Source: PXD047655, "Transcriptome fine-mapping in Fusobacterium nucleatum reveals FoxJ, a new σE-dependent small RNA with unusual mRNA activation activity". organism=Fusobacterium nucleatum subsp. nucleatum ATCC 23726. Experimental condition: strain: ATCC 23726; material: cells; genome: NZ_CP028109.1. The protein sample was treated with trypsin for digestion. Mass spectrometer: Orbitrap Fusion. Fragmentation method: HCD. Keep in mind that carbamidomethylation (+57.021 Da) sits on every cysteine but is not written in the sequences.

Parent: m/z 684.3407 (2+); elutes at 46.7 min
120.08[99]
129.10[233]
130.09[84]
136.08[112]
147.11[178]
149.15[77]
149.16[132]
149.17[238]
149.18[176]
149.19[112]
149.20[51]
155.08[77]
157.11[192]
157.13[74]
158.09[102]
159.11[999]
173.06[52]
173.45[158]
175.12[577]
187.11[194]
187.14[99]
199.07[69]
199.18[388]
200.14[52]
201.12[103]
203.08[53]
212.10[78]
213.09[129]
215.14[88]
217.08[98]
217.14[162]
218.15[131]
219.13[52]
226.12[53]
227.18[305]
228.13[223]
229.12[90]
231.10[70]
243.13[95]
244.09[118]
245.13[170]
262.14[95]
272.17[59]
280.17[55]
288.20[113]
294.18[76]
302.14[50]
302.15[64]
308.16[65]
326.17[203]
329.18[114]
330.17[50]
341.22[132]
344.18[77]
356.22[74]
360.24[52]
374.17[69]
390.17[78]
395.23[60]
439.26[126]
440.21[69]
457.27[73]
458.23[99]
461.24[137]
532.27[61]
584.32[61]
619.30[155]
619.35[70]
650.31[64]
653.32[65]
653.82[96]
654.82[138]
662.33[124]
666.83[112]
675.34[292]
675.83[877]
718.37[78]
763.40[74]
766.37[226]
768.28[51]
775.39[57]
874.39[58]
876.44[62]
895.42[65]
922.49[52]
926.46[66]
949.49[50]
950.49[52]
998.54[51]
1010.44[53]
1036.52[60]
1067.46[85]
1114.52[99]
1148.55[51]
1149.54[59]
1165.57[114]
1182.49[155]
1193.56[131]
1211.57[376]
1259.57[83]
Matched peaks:
m/z 175.12: y1 +R
m/z 650.31: y6
m/z 763.40: y7 +I
m/z 926.46: y8 +Y
m/z 1114.52: y10 +GM
m/z 1211.57: y11 +P
m/z 718.37: b6
m/z 775.39: b7 +G
m/z 876.44: b8 +T
m/z 1193.56: b11 +TSE
m/z 157.11: y1-H2O
m/z 158.09: y1-NH3
m/z 374.17: y3-NH3
m/z 1165.57: a11
m/z 675.34: parent-H2O++
m/z 675.83: parent-NH3++
m/z 136.08: imm(Y)
Top candidate: RPGMYIGTTSER
How sure: 99%
Calculated monoisotopic mass: 1366.6663 Da | Matched intensity: 26% | Backbone bonds with an ion: 8 of 11 | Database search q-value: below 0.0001